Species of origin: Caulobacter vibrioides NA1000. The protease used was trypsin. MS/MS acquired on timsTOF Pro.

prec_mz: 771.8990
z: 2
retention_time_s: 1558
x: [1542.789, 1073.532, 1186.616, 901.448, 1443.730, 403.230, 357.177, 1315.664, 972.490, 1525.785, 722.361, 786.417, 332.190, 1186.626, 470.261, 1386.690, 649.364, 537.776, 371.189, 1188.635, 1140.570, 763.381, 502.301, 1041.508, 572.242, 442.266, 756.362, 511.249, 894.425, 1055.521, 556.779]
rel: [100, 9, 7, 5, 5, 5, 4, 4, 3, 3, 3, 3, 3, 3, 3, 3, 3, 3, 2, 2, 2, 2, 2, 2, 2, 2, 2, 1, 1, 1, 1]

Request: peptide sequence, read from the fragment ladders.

Given a precursor m/z of 771.8990 and a charge of 2+, the neutral mass equals 1541.783 Da.

y series from the C-terminal end, starting value H2O + H+ (19.018):
y? 332.190: +313.172 = a gap, not read here
y? 403.230: +71.040 = A
y? 502.301: +99.071 = V
y? 649.364: +147.063 = F
y? 786.417: +137.053 = H
y? 901.448: +115.031 = D
y? 972.490: +71.042 = A
y? 1073.532: +101.042 = T
y? 1186.626: +113.094 = L/I
y? 1315.664: +129.038 = E
y? 1386.690: +71.026 = A
y? 1443.730: +57.040 = G
Taking the last y ion from MH+ leaves 99.06 = V

From a start of one proton (1.007), the b ions read from the N-terminal end:
b? 357.177: +356.170 = a gap, not read here
b? 470.261: +113.084 = L/I
b? 894.425: +424.164 = a gap, not read here
b? 1041.508: +147.083 = F
b? 1140.570: +99.062 = V

Reading, N- to C-terminus: VGAELTADHFVA[313.172 Da] (unresolved stretches are given as masses). L is written for L/I.

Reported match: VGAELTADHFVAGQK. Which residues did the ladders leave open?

GQK accounts for the 313.172 gap (calc. 313.175).
Calculated mass 1541.784 Da; observed 1541.783 Da.

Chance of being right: 99%
Annotation:
y3 332.190
b4 357.177
y4 403.230
a5 442.266
b5 470.261
y5 502.301
y6 649.364
y14^2 722.361
precursor-NH3^2 763.381
y7 786.417
b9 894.425
y8 901.448
y9 972.490
b10 1041.508
y10-H2O 1055.521
y10 1073.532
b11 1140.570
y11 1186.626
y12 1315.664
y13 1386.690
y14 1443.730
precursor 1542.789